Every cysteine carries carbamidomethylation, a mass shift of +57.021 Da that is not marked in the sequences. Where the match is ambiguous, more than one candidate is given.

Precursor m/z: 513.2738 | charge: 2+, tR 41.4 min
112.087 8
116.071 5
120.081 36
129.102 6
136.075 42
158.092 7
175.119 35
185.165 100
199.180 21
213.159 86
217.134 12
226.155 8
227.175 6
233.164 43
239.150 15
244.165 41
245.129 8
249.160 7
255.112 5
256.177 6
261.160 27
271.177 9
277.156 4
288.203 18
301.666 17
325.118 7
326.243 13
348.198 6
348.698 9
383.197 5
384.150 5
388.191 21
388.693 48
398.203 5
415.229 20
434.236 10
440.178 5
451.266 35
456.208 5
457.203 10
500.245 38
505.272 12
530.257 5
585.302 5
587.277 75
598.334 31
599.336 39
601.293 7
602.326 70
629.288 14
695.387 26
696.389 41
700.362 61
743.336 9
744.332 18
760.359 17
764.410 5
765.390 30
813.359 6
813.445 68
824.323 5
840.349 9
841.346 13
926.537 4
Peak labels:
mz,ion
175.119,y1
434.236,y4
505.272,y5
602.326,y6
301.666,y6^2
765.390,y7
383.197,y7^2
261.160,b2
158.092,y1-17
585.302,y6-17
233.164,a2
112.087,immonium R-17
120.081,immonium F
136.075,immonium Y
Leading candidate: FLYPATTGR
Reliability: 0.99
Modifications: none
Molecular formula: C48H72N12O13
Calculated mass: 1024.5342 Da
Explained intensity: 25%
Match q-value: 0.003
Precursor neutral mass: 1024.533 Da
Termini: one end was not made by the enzyme

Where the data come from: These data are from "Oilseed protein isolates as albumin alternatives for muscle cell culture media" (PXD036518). Sample details: organism: Glycine max; material: soybean protein isolate; extract: alkaline extraction, acid precipitation, soluble at pH 7.2, ultrafiltration 3 kDa. Digestion protease: trypsin. The mass spectrometer used was Orbitrap Exploris 480, with HCD as the fragmentation method.